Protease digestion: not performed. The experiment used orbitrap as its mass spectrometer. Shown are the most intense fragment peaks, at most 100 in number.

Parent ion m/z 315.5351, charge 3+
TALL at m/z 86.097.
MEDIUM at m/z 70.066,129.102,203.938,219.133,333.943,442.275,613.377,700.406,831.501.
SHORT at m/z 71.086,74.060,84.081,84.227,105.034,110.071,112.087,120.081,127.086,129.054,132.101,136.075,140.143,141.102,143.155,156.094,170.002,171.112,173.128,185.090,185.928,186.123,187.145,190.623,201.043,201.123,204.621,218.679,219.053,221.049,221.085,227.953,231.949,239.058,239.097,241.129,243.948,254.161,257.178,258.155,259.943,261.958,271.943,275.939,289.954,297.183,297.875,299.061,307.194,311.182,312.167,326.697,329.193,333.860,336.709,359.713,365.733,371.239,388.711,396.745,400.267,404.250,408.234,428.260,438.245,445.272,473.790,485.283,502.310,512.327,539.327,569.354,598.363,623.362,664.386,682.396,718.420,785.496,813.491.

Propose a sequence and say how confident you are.
LTRAVGKSL
Estimated probability: 0.99

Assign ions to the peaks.
74.060 (T immonium), 84.081 (K-NH3 immonium), 86.097 (L/I immonium), 112.087 (R-NH3 immonium), 132.101 (y1), 186.123 (b3^2+), 187.145 (a2), 201.123 (y2-H2O), 219.133 (y2), 311.182 (TRA-H2O internal), 329.193 (TRA internal), 365.733 (y7^2+), 371.239 (b3), 404.250 (y4), 428.260 (TRAV internal), 442.275 (b4), 598.363 (b6), 785.496 (a8), 813.491 (b8), 831.501 (y8)

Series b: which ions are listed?
b3, b4, b6 and b8.

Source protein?
Enoyl-CoA hydratase, mitochondrial (ECHS1, P30084), residues 179 to 187.